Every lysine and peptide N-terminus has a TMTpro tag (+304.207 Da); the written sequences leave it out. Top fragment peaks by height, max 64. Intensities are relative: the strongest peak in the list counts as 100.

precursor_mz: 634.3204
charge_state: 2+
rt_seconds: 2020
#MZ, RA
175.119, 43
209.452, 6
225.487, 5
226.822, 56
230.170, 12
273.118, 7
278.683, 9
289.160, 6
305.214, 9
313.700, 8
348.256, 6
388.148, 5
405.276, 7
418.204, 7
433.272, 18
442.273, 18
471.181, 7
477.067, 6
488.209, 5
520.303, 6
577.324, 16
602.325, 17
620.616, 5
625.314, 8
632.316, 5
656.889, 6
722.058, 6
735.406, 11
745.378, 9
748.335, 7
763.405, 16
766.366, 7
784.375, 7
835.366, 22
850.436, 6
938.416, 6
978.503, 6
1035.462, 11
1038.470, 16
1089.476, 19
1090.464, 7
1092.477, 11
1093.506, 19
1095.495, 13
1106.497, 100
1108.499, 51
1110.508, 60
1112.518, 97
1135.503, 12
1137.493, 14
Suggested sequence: QSGWSQDR 99%
Modified residues: only the fixed ones
Elemental formula: C47[13C]7H83N15[15N]2O18
Calculated mass: 1266.6278 Da
Precursor error: -1.2 ppm
Backbone bonds with an ion: 7 of 7
Organism: Bdellovibrio bacteriovorus
Neutral mass: 1266.626 Da
Assignments: 175.119 = y1 | 273.118 = y2-NH3 | 305.214 = intact tag | 405.276 = a1 | 418.204 = y3 | 433.272 = b1 | 488.209 = y4-NH3 | 520.303 = b2 | 577.324 = b3 | 625.314 = precursor-H2O(2+) | 735.406 = a4 | 748.335 = y6 | 763.405 = b4 | 835.366 = y7 | 850.436 = b5 | 978.503 = b6

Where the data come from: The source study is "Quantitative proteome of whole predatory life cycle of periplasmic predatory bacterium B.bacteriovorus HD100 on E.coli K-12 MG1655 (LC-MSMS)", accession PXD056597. Species of origin: Bdellovibrio bacteriovorus HD100. Conditions of this sample: strain: HD100 and K-12 MG1655; material: cell pellet; genotype: wild type; medium: Ca/HEPES buffer. Digestion was done with trypsin. Instrument used: Orbitrap Fusion Lumos.